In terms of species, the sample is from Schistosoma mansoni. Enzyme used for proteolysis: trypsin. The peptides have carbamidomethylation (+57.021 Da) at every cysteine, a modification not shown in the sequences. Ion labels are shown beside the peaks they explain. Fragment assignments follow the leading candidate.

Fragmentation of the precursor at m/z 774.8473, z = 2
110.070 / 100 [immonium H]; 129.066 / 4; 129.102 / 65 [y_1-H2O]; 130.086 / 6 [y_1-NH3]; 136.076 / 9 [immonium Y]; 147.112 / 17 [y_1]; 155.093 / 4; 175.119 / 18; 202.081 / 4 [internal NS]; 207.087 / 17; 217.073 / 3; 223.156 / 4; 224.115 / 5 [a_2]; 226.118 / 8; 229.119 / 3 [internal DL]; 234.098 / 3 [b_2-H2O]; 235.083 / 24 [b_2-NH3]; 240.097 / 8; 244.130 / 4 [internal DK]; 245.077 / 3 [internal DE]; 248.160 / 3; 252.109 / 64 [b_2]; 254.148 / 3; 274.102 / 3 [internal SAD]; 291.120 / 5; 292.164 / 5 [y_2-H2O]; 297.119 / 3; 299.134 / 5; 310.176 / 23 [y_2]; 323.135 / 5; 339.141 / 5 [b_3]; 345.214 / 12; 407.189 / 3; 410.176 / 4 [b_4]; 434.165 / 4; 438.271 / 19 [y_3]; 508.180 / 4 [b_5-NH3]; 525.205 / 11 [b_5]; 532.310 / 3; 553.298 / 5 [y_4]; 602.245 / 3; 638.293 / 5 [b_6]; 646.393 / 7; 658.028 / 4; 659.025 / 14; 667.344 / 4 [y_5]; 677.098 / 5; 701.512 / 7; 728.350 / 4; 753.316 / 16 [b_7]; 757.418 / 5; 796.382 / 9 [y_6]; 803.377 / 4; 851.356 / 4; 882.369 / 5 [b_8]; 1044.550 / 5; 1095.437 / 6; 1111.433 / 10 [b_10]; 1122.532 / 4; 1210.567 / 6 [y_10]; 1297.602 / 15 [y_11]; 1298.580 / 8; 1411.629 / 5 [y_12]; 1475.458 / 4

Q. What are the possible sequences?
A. HNSADLDENDKYK [high, 99%]